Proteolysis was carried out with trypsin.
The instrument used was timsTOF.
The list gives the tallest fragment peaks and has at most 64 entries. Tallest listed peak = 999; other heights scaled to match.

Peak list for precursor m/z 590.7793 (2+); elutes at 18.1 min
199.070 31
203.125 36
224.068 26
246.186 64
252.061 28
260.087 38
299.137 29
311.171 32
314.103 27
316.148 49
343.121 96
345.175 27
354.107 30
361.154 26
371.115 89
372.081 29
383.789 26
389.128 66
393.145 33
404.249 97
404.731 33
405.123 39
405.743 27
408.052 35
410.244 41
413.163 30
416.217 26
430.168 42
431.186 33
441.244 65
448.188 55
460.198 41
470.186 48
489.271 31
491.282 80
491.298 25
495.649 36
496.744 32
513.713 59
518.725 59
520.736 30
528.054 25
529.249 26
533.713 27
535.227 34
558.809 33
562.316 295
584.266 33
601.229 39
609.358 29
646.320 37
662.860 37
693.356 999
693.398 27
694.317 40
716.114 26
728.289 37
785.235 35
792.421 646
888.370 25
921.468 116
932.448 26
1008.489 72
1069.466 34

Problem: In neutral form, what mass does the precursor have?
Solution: M = (m/z − 1.00728) × 2 = 1179.544 Da.

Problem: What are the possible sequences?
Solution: GDSEVMASSAVK
Match confidence: almost certain, 99%

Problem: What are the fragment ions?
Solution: 260.087 b3; 316.148 int SEV; 345.175 int SSAV; 371.115 b4-H2O; 389.128 b4; 404.249 y4; 470.186 b5-H2O; 491.282 y5; 562.316 y6; 601.229 b6-H2O; 693.356 y7; 792.421 y8; 921.468 y9; 1008.489 y10

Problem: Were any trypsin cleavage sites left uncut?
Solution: Zero missed sites.

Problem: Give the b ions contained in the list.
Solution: b3 and b4.

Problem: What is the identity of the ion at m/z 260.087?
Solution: Ion b3 is the peak at m/z 260.087: the first 3 residues (GDS), charge 1+.